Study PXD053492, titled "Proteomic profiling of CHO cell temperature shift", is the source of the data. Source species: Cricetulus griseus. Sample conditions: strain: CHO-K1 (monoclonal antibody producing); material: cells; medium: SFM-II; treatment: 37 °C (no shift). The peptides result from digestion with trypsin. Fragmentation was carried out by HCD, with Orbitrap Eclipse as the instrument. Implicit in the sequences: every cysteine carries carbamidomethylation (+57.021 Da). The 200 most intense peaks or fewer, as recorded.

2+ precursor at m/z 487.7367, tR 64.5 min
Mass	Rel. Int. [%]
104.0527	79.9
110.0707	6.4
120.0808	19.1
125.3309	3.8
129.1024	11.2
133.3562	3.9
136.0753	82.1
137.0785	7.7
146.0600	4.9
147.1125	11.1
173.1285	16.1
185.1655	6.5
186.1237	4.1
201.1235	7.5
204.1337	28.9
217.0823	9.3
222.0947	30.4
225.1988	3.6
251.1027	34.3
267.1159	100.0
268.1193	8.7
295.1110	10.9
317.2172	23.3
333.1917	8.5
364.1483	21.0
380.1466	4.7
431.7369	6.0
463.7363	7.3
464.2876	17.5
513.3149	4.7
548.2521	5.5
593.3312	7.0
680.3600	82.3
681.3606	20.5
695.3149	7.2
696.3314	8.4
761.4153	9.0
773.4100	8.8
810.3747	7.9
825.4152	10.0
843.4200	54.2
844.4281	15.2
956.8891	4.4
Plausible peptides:
  MYSEFLGK: 99%
Modifications: none
Precursor mass error: +1.0 ppm
Bonds covered: 7 of 7
Measured neutral mass: 973.459 Da
Order taken from the database: none
Fragment matches:
mz,ion
104.0527,Imm-M
120.0808,Imm-F
129.1024,y1-H2O
136.0753,Imm-Y
137.0785,Imm-Y iso1
147.1125,y1
186.1237,y2-H2O
204.1337,y2
217.0823,int. SE
251.1027,int. YS
267.1159,a2
268.1193,a2 iso1
295.1110,b2
317.2172,y3
364.1483,int. SEF
380.1466,int. YSE
464.2876,y4
593.3312,y5
680.3600,y6
681.3606,y6 iso1
825.4152,y7-H2O
843.4200,y7
844.4281,y7 iso1